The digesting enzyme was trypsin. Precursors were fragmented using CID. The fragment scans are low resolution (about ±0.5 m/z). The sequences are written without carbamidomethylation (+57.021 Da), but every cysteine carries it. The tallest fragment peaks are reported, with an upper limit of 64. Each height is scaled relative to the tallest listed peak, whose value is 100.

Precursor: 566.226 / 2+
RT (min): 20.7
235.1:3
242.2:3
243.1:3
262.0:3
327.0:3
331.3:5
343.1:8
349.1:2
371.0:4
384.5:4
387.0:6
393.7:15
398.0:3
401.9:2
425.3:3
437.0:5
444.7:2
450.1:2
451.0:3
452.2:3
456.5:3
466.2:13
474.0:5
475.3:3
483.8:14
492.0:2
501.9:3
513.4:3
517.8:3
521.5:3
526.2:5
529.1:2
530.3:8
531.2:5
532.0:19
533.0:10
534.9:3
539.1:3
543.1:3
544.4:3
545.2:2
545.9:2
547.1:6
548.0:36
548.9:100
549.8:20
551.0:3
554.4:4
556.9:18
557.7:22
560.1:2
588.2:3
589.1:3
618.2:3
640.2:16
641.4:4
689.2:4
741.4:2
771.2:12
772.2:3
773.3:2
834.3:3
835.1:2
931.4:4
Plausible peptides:
  EACMNTYDK, probability 99%
Elemental formula: C45H70N12O18S2
Explained intensity: 17%
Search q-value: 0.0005
Measured neutral mass: 1130.437 Da
Fragment assignments: y2 262.0 | b3-18 343.1 | y3 425.3 | y7^2 466.2 | b4-18 474.0 | y4 526.2 | y5 640.2 | y5+i 641.4 | b6-18 689.2 | y6 771.2 | y6+i 772.2 | y7 931.4